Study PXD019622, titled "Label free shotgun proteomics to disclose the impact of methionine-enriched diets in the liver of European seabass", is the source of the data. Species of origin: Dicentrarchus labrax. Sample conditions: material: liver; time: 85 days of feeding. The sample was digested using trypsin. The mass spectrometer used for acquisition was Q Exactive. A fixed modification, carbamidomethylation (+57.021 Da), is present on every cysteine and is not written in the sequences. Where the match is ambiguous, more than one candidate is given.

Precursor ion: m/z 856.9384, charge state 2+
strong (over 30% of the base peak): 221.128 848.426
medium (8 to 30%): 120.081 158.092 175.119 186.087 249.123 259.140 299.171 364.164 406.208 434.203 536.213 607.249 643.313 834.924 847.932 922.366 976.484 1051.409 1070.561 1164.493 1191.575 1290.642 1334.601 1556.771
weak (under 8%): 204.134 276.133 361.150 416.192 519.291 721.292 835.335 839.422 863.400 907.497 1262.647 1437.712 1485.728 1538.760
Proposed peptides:
#1 RANATEYGLASGVFTR - firm
Mass error: -1.1 ppm
Bonds covered: 10 of 15
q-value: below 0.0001
Protein match: formyltetrahydrofolate dehydrogenase (aldh1l1, A0A8C4HCS5)
Residues: 865-880
Identified fragments: {"120.081": "Imm-F", "158.092": "y1-17", "175.119": "y1", "186.087": "int(AN)", "259.140": "y2-17", "406.208": "y3-17", "643.313": "b6", "847.932": "precursor-18^2", "848.426": "precursor-17^2", "863.400": "b8", "907.497": "y9", "976.484": "b9", "1070.561": "y10", "1191.575": "b12", "1262.647": "a13", "1290.642": "b13", "1437.712": "b14", "1485.728": "y14", "1538.760": "b15", "1556.771": "y15"}
Likely also present: TFQGILESNNAGDCGK [z=2] - y2 204.134, b2 249.123, y3 364.164, b4 434.203, y5 536.213, y6 607.249, y7 721.292, y8 835.335, y9 922.366, y10 1051.409, y11 1164.493, y13 1334.601